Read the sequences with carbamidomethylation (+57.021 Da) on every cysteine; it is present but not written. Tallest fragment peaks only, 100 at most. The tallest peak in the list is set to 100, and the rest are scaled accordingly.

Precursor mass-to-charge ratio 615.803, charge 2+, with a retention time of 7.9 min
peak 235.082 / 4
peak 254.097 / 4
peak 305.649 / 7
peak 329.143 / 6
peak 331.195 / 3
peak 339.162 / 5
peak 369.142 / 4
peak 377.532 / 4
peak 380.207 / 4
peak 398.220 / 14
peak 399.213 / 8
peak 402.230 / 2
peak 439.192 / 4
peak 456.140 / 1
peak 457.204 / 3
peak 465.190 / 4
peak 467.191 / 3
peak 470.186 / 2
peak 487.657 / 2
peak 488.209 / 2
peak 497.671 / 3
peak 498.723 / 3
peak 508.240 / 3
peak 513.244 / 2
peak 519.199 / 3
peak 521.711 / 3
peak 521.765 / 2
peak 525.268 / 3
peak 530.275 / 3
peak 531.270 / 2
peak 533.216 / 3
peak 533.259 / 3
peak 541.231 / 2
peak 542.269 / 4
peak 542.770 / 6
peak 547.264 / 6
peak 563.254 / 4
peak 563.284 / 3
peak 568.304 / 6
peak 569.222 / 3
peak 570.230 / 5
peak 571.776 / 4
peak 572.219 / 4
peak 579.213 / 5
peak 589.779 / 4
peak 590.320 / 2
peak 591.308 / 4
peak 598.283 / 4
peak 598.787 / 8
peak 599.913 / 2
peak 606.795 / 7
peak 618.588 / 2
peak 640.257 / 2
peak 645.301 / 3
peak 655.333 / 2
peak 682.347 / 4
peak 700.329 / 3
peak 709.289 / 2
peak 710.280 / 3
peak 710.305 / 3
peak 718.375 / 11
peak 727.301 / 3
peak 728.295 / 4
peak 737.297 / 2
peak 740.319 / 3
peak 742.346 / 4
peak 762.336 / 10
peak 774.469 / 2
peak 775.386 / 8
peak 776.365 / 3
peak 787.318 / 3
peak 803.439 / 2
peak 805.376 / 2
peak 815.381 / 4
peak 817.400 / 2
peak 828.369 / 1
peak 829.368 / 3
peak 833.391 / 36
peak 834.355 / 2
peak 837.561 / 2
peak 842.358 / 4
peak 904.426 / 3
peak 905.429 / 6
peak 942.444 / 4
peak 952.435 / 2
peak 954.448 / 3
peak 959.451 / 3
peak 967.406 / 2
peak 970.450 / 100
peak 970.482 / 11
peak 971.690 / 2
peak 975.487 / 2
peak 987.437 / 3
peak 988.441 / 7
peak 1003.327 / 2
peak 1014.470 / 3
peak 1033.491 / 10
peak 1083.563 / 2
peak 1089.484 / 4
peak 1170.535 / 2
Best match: FIHDQTSASPK
Conf.: 99%
Modified residues: none; Chemical formula: C54H83N15O18; Theoretical neutral mass: 1229.6041 Da; Bond coverage: 9 of 10; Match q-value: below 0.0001; Observed mass: 1229.591 Da; Residues whose order the peaks leave open: P10-K11
Fragment matches: y9+ at 970.450 | y8+ at 833.391 | b3+ at 398.220 | y7+ at 718.375 | prec-H2O++ at 606.795 | y10++ M+1 at 542.770 | y10++ at 542.269 | b3-H2O+ at 380.207 | b6+ at 742.346 | y8-H2O+ at 815.381 | y3+ at 331.195 | y10-H2O++ at 533.259 | b7+ at 829.368 | b9+ at 987.437 | a9+ at 959.451 | y6+ at 590.320 | y4+ at 402.230 | b4+ at 513.244 | y10+ at 1083.563 | y9-H2O+ at 952.435
Another precursor seems to contribute: AQQELEEQTR, charge 2, m/z 616.29; its peaks: b4+ at 457.204 | y6+ at 775.386 | b7+ at 828.369 | y7+ at 904.426

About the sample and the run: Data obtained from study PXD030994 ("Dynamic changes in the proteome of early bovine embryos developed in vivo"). The sample comes from Bos taurus. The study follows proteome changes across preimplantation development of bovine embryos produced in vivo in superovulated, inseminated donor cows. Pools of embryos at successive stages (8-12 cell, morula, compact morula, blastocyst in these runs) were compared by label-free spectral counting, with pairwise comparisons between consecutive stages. Conditions of this sample: strain: Holstein (donor dams); material: pooled embryos; setting: developed in vivo; time: blastocyst. Cleaved with trypsin. MS used: timsTOF Pro.